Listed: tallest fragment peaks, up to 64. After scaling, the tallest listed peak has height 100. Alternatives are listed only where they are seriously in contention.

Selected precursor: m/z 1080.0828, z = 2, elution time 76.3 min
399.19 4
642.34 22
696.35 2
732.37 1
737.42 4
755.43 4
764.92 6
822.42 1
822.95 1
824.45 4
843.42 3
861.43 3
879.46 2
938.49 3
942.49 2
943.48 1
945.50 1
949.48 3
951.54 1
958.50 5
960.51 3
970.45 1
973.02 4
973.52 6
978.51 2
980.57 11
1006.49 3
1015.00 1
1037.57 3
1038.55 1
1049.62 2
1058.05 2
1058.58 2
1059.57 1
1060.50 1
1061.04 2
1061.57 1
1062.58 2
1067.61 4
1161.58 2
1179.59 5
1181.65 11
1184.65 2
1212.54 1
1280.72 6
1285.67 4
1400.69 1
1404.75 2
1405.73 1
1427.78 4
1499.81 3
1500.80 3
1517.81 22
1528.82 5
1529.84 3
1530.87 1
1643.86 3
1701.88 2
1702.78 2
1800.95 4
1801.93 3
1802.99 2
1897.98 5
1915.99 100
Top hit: TISTLDTFVNSPKLPSVDPK 0.99
Mods: none; Elemental formula: C97H159N23O32; Calculated monoisotopic mass: 2158.1522 Da; Explained intensity: 78%; Bond coverage: 13 of 19; Order not shown by the fragments: T1-I2, S3-L5, P12-K13, P15-S16, P19-K20
Interpreted peaks:
internal PSVD	399.19
y6	642.34
b7	732.37
y7-18	737.42
y7	755.43
y14^2	764.92
y15^2	822.42
b8-18	861.43
b18^2	958.50
b9-18	960.51
y18^2	973.02
y18^2+i	973.52
b9	978.51
y9	980.57
y10	1067.61
b11-18	1161.58
b11	1179.59
y11	1181.65
y12	1280.72
y13	1427.78
b14-18	1499.81
b14-17	1500.80
b14	1517.81
y14	1528.82
y15	1643.86
b16	1701.88
b17	1800.95
b18-18	1897.98
b18	1915.99

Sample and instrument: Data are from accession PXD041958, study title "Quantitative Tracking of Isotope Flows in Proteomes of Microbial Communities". Chemoautotrophic acid mine drainage biofilms grown in laboratory bioreactors with (15NH4)2SO4 as nitrogen source; whole-cell protein extract digested and analysed by LC-MS/MS on an LTQ Orbitrap Velos with Orbitrap MS2. Sample details: organism: acid mine drainage microbial community; material: biofilm; time: time point 0; setting: laboratory bioreactor, 40 °C, aerobic. The enzyme used for digestion was trypsin. Spectra from LTQ Orbitrap Velos, fragmentation method CID.